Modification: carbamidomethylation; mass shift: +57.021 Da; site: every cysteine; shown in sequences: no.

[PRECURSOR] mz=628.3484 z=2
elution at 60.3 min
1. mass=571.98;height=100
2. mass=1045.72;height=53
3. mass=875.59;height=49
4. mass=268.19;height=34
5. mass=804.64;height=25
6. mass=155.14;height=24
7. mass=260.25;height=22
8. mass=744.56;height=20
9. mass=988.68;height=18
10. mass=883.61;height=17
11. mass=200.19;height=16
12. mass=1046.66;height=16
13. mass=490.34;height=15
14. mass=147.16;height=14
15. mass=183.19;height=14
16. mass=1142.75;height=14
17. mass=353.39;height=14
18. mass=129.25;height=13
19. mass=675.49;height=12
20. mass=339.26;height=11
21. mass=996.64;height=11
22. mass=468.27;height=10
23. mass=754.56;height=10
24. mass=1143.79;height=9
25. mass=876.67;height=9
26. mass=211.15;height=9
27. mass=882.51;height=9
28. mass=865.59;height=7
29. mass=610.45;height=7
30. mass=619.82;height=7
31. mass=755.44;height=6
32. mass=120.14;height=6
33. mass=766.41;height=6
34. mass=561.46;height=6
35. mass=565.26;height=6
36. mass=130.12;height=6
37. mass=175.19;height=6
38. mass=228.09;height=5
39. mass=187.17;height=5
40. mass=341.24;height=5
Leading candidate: IPGLAENATELK [99%]
Modifications: none | Mass error: +0.2 ppm | Backbone bonds with an ion: 10 of 11 | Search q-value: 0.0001 | Source protein: NADH dehydrogenase II (DR_0950, Q9RVS2) | Position in protein: 108-119 | Protein's organism: Deinococcus radiodurans | Neutral mass: 1254.682 Da
Marked peaks: y1-H2O (129.25); y1 (147.16); a2 (183.19); b2 (211.15); y2 (260.25); b3 (268.19); a4 (353.39); y4 (490.34); y5 (561.46); y11 2+ (571.98); y6 (675.49); b8 (766.41); y7 (804.64); y8 (875.59); y8 13C (876.67); y9 (988.68); b10 (996.64); y10 (1045.72); y10 13C (1046.66); y11 (1142.75); y11 13C (1143.79)

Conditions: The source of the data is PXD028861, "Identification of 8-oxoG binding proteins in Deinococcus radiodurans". The sample under study is from Deinococcus radiodurans R1 = ATCC 13939 = DSM 20539. Sample details: strain: R1 (ATCC 13939); material: whole-cell lysate; genotype: wild type; treatment: 8-oxoG-modified RNA bait; medium: TGY; time: harvested at OD600 0.8; extract: RNA affinity pull-down eluate. Proteolysis was carried out with trypsin. The spectra were recorded with HCD fragmentation. MS2 resolution: low (0.5 m/z tolerance).